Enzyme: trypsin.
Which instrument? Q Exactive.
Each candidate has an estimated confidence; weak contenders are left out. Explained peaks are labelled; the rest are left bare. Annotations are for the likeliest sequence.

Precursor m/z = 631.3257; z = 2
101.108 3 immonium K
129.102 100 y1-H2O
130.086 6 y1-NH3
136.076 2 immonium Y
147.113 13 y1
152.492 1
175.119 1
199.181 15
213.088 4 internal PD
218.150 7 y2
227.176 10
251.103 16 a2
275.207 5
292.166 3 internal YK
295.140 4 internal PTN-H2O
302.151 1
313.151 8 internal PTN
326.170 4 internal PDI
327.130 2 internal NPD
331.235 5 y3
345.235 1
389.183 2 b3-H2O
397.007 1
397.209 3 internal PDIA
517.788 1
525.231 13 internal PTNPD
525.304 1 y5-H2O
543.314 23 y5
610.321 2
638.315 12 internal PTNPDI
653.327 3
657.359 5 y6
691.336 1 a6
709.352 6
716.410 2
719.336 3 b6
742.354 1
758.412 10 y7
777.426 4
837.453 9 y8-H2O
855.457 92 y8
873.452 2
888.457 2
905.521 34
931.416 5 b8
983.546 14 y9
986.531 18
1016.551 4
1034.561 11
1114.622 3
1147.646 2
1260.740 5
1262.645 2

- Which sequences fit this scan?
  DYKPTNPDIAK (near certain)

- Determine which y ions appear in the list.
  y1, y2, y3, y5, y6, y7, y8 and y9.

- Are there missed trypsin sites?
  There are none.

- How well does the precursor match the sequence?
  Calc. m/z 631.3248, error +1.4 ppm.

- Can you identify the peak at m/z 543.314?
  The peak at m/z 543.314 comes from y5, that is, the last 5 residues (PDIAK), charge 1+.